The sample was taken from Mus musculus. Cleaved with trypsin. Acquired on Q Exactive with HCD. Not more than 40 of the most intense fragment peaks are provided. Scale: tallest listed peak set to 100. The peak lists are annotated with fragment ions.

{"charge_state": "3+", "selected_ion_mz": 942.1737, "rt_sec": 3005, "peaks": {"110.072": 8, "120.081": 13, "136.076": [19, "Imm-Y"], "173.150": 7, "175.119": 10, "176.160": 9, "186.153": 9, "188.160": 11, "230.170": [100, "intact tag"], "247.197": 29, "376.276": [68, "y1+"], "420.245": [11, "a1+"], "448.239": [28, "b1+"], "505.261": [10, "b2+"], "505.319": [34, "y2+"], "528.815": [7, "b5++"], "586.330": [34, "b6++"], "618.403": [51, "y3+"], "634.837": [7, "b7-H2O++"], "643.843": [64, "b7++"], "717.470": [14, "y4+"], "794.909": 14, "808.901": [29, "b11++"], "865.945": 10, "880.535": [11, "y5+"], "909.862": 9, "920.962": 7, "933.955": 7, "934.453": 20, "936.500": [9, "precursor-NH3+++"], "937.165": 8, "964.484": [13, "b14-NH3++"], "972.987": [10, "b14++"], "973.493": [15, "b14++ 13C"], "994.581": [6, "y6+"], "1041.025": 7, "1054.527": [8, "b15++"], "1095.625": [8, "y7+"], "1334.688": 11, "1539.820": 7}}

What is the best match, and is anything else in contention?
1. [TMT6plex]-W[Dioxidation]GPPK[TMT6plex]DDGGSEITNYVLEK[TMT6plex], probability 90%

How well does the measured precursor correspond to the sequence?
Compared with the calculated m/z (942.1706), the error amounts to +3.3 ppm.

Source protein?
Titin (Ttn, A2ASS6), residues 21886 to 21904.

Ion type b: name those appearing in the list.
b1, b2, b5, b6, b7, b11, b14 and b15.

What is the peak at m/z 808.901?
m/z 808.901: b11++, the first 11 residues (WGPPKDDGGSE), charge 2+.